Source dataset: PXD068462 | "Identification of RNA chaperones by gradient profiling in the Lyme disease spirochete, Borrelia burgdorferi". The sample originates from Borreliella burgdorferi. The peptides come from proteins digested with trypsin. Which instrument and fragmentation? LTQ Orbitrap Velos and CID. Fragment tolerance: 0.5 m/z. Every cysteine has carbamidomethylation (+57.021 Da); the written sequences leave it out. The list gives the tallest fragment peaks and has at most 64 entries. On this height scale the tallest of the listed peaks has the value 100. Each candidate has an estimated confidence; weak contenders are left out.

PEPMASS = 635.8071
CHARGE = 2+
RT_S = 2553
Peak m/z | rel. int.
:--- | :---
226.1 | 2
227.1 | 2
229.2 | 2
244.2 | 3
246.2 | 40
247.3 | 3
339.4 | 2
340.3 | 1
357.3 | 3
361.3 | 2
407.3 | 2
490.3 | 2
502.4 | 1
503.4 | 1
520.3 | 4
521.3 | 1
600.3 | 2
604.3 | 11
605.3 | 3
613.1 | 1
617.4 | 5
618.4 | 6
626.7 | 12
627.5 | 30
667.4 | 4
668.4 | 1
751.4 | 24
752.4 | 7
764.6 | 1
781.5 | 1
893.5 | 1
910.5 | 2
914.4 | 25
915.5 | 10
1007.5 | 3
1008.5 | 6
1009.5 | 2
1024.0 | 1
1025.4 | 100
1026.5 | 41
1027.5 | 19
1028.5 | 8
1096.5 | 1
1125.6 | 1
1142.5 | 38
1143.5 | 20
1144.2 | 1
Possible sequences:
* KDIYFNEDAR (very high)
Elemental formula: C56H83N15O19 | Calculated mass: 1269.5990 Da | Share of listed intensity explained: 87% | Protein's organism: Borreliella burgdorferi
Fragment ions:
246.2	y2
361.3	y3
490.3	y4
604.3	y5
751.4	y6
914.4	y7
1027.5	y8
1142.5	y9
244.2	b2
357.3	b3
520.3	b4
667.4	b5
781.5	b6
910.5	b7
1025.4	b8
1096.5	b9
229.2	y2-NH3
226.1	b2-H2O
339.4	b3-H2O
502.4	b4-H2O
893.5	b7-NH3
1007.5	b8-H2O
1008.5	b8-NH3
626.7	precursor-H2O^2
521.3	b4 13C
605.3	y5 13C
668.4	b5 13C
752.4	y6 13C
915.5	y7 13C
1026.5	b8 13C
1028.5	y8 13C
1143.5	y9 13C